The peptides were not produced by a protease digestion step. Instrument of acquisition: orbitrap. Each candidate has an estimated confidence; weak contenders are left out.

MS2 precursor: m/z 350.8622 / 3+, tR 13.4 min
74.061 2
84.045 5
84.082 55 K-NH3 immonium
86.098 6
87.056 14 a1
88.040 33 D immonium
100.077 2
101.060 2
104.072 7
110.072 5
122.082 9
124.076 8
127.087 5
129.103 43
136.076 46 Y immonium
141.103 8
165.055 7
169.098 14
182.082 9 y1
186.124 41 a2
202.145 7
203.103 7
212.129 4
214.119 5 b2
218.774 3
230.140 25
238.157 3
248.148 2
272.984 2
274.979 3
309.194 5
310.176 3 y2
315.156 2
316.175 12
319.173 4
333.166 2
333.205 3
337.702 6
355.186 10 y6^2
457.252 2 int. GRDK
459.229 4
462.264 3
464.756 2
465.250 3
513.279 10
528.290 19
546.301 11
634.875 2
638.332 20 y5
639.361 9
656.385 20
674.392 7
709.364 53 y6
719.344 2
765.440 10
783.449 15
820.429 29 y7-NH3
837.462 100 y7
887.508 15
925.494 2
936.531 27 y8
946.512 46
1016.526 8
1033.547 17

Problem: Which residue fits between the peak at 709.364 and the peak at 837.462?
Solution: The two peaks differ by 128.098; this matches lysine (K), residue mass 128.095.

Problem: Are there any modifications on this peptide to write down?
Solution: No, none.

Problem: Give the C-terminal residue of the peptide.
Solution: Tyrosine, Y.

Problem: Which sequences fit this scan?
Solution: NVKAGRDKY
Posterior probability: 99%

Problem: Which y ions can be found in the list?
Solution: y1, y2, y5, y6, y7 and y8.